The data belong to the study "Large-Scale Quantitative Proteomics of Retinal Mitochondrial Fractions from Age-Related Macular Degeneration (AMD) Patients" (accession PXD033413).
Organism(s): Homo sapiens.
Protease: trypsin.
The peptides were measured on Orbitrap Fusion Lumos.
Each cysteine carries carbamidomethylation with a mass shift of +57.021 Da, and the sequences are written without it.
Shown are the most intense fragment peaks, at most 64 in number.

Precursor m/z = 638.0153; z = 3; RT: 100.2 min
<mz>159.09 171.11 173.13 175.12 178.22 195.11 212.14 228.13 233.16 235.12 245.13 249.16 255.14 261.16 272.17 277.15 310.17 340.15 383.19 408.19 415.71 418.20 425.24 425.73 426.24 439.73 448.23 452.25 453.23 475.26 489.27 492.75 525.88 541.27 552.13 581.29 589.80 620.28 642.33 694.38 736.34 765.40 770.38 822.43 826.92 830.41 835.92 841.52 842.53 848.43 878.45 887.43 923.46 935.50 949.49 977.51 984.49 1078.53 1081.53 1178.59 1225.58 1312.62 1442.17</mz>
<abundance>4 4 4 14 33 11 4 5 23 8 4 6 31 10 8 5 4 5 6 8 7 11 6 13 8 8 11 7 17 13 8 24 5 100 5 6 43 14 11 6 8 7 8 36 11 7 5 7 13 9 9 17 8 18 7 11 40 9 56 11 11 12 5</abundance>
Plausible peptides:
#1 KIPHECLVIGALESAFK (very strong)
Modifications: only the fixed ones
Molecular formula: C87H142N22O24S
Monoisotopic mass: 1911.0288 Da
Precursor mass error: -2.5 ppm
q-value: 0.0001
Order taken from the database: K1-I2, P3-C6, S14-K17
What each peak is: 277.15 is y2-17, 383.19 is b6^2, 439.73 is b7^2, 452.25 is y4, 489.27 is b8^2, 581.29 is y5, 694.38 is y6, 765.40 is y7, 822.43 is y8, 826.92 is y15-18^2, 835.92 is y15^2, 878.45 is b7, 935.50 is y9, 977.51 is b8